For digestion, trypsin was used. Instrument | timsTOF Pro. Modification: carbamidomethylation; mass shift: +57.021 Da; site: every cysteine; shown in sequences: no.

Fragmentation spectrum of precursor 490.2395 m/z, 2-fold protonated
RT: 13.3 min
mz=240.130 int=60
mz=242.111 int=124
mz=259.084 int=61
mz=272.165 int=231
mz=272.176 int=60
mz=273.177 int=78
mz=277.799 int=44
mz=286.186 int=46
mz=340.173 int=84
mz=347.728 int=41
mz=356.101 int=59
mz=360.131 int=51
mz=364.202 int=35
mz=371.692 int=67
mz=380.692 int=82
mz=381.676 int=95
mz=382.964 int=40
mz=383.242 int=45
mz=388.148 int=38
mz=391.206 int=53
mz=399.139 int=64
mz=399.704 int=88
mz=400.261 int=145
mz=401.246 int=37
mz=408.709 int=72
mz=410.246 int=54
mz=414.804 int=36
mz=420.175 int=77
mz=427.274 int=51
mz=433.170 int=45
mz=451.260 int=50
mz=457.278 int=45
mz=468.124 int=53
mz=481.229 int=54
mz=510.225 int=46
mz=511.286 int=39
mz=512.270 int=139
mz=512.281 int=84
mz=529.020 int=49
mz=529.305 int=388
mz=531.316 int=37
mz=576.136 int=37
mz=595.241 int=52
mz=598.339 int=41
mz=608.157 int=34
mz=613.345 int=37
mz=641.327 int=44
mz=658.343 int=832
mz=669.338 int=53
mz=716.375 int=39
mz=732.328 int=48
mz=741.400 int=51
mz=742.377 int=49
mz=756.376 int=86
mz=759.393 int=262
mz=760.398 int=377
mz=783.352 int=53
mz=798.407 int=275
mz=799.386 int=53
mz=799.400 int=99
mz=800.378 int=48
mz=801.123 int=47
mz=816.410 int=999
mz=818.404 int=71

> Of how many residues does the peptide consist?
A total of 8 residues.

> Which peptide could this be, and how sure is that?
YGTEEKPR 0.99

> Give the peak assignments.
y7 816.410, y5 658.343, y4 529.305, y7-H2O 798.407, y6 759.393, y2 272.165, y3 400.261, y7-H2O^2 399.704, y4-NH3 512.281, y7^2 408.709, precursor-H2O^2 481.229, y7-NH3 799.386, b4-H2O 433.170, y4-H2O 511.286

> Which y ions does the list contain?
y2, y3, y4, y5, y6 and y7.

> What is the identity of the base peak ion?
m/z 816.410 corresponds to y7, i.e. the last 7 residues (GTEEKPR), charge 1+.

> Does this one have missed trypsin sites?
No missed cleavages.